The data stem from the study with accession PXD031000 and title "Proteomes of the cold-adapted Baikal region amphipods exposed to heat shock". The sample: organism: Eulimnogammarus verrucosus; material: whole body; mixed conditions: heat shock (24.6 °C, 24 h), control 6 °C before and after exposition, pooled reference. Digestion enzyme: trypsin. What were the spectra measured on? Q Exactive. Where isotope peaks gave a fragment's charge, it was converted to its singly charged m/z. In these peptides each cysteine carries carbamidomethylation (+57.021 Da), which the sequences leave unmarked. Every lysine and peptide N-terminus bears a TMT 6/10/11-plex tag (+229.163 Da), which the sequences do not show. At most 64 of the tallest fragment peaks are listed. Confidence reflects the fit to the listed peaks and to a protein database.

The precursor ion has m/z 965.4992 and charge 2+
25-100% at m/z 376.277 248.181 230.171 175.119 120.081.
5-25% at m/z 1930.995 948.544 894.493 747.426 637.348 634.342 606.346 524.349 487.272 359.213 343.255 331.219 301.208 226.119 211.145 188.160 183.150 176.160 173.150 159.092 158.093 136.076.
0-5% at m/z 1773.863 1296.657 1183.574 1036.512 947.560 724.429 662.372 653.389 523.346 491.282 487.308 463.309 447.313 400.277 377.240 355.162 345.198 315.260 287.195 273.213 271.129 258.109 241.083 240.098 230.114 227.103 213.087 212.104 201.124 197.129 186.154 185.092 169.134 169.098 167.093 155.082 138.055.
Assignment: EQFLFTQEQLFDR
Estimated confidence: 99%
Competing matches: none found
Modifications: only the fixed ones | Chemical formula: C86[13C]4H133N20[15N]O26 | Calculated monoisotopic mass: 1928.9835 Da | Share of listed intensity explained: 45% | Cleavages seen: 6 of 12 | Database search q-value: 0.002 | Observed mass: 1928.984 Da
Ions assigned: 175.119 is y1 | 1036.512 is y8 | 1183.574 is y9 | 1296.657 is y10 | 359.213 is b1 | 487.272 is b2 | 634.342 is b3 | 747.426 is b4 | 894.493 is b5 | 158.093 is y1-NH3 | 331.219 is a1 | 606.346 is a3 | 120.081 is imm. F | 230.171 is intact tag